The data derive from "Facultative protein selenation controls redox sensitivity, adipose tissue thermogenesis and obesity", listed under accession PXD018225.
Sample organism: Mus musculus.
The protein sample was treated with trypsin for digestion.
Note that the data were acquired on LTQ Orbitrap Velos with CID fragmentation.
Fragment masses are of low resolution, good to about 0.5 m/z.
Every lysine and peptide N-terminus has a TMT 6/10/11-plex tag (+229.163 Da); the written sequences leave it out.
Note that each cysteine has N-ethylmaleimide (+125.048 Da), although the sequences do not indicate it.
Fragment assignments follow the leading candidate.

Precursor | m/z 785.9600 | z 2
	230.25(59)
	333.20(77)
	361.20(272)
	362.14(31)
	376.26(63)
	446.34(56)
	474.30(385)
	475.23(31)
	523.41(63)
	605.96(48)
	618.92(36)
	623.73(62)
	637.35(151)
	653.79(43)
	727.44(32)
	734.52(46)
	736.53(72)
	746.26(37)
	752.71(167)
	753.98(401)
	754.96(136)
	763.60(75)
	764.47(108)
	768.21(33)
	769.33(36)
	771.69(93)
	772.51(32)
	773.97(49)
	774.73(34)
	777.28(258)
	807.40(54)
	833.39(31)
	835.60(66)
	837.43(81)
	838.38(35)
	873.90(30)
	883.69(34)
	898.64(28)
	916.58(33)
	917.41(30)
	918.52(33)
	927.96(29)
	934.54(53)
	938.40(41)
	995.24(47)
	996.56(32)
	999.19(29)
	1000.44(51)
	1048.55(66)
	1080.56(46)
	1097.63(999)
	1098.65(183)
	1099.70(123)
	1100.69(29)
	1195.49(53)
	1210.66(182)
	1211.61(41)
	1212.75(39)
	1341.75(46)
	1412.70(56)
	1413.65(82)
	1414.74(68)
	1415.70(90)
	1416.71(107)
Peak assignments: 376.26 is y1 +K, 523.41 is y2 +F, 637.35 is y3 +N, 736.53 is y4 +V, 837.43 is y5 +T, 1097.63 is y7 +PY, 1210.66 is y8 +L, 605.96 is y8²⁺, 361.20 is b1 +M, 474.30 is b2 +L, 734.52 is b4 +PY, 934.54 is b6 +TV, 1048.55 is b7 +N, 1195.49 is b8 +F, 1080.56 is y7-NH3, 916.58 is b6-H2O, 333.20 is a1, 446.34 is a2, 777.28 is p-H2O²⁺, 362.14 is b1 iso1, 475.23 is b2 iso1, 838.38 is y5 iso1, 1098.65 is y7 iso1, 1211.61 is y8 iso1
Ranking:
  MLPYTVNFK: almost certain
Calculated monoisotopic mass: 1569.8995 Da; Precursor mass error: +3.8 ppm; Bonds covered: 7 of 8; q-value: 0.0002; Neutral mass: 1569.905 Da